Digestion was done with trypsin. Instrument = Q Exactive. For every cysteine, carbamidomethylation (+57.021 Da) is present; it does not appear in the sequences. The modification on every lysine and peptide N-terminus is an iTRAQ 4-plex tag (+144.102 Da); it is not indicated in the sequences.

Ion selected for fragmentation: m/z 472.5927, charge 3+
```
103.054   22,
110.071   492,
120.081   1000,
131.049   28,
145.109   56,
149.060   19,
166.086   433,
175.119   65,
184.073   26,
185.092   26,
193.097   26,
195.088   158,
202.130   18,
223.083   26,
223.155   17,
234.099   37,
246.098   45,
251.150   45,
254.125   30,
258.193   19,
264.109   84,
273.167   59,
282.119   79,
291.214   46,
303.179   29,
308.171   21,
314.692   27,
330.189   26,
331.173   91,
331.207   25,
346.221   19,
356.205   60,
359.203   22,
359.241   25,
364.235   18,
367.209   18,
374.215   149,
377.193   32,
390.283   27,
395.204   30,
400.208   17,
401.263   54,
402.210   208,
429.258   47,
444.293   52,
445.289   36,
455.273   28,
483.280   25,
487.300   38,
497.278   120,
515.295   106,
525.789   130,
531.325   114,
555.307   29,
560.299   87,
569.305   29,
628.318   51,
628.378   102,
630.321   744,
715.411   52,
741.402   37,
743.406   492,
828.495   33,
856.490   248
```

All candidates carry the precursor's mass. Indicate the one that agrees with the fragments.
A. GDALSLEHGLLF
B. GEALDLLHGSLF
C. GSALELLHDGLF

B

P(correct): 0.99
Fragment annotation: imm(F) at 120.081; b5 at 630.321; b6 at 743.406; imm(H) at 110.071; y1 at 166.086; b7 at 856.490; b3 at 402.210; int. HG at 195.088; a3 at 374.215; b9++ at 525.789; b8++ at 497.278; b4 at 515.295; b2 at 331.173; b10-H2O++ at 560.299; int. HGS-H2O at 264.109; int. HGS at 282.119; cleaved tag at 145.109; a6 at 715.411; int. LH at 251.150; a4 at 487.300; a7 at 828.495; int. LHGS at 395.204; b10++ at 569.305; a2 at 303.179; int. LHG at 308.171; b1 at 202.130; int. LLH at 364.235; int. LH-CO at 223.155